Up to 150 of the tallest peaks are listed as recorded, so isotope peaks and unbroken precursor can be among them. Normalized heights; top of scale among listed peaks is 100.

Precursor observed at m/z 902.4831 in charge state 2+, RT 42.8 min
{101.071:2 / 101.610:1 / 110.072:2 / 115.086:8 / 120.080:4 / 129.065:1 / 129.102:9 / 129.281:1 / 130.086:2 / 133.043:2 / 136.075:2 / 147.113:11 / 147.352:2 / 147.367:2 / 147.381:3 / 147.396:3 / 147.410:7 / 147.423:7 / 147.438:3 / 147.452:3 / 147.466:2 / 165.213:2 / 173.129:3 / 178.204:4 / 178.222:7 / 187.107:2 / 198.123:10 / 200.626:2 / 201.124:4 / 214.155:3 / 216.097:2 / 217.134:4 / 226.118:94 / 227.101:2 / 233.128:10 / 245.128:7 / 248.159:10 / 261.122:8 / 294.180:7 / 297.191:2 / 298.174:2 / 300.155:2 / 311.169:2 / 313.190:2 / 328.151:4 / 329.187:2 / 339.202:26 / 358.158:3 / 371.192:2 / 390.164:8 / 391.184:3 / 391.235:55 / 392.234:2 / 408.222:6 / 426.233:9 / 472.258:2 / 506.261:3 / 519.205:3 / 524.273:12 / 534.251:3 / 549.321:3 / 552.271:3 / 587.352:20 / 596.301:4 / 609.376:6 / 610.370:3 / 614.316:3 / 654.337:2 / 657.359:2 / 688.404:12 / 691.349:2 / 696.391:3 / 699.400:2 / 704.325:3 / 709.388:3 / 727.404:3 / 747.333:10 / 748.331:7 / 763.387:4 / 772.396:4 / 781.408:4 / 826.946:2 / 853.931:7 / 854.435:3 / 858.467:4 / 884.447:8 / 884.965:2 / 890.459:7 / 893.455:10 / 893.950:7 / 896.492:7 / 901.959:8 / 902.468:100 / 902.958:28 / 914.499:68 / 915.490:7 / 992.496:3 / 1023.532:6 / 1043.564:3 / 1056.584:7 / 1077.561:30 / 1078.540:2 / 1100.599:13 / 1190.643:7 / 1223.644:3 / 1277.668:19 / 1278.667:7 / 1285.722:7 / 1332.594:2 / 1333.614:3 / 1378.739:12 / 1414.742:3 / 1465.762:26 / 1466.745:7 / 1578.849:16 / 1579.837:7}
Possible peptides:
1) PQISTSLYPETPVPFK: very high, 99%
Modified residues: none; Formula: C85H130N18O25; Precursor error: +3.4 ppm; Explained intensity: 73%; Backbone bonds with an ion: 12 of 15; Termini: one end was not made by the enzyme; Order taken from the database: P1-Q2, P9-E10, P12-V13
Fragment assignments: 147.113 [y1], 294.180 [y2], 391.235 [y3], 587.352 [y5], 688.404 [y6], 914.499 [y8], 1077.561 [y9], 1190.643 [y10], 1277.668 [y11], 1378.739 [y12], 1465.762 [y13], 1578.849 [y14], 226.118 [b2], 339.202 [b3], 426.233 [b4], 614.316 [b6], 727.404 [b7], 890.459 [b8], 129.102 [y1-H2O], 130.086 [y1-NH3], 896.492 [y8-H2O], 781.408 [y14-NH3^2], 408.222 [b4-H2O], 596.301 [b6-H2O], 709.388 [b7-H2O], 198.123 [a2], 699.400 [a7], 902.468 [prec^2], 173.129 [int. IS-CO], 201.124 [int. IS], 217.134 [int. PF-CO], 227.101 [int. PE], 233.128 [int. YP-CO], 245.128 [int. PF], 261.122 [int. YP], 298.174 [int. TPV], 311.169 [int. QIS-H2O], 328.151 [int. PET], 329.187 [int. QIS], 390.164 [int. YPE], 524.273 [int. PETPV], 101.071 [imm. Q], 120.080 [imm. F], 136.075 [imm. Y], 392.234 [y3+i], 902.958 [prec^2+i], 915.490 [y8+i], 1278.667 [y11+i], 1466.745 [y13+i], 1579.837 [y14+i]

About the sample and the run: Recorded for this sample: run type: standard; material: synthetic tryptic peptide pool. The peptide ions were fragmented by HCD; the mass spectrometer was Orbitrap Fusion ETD. Material: synthetic peptides.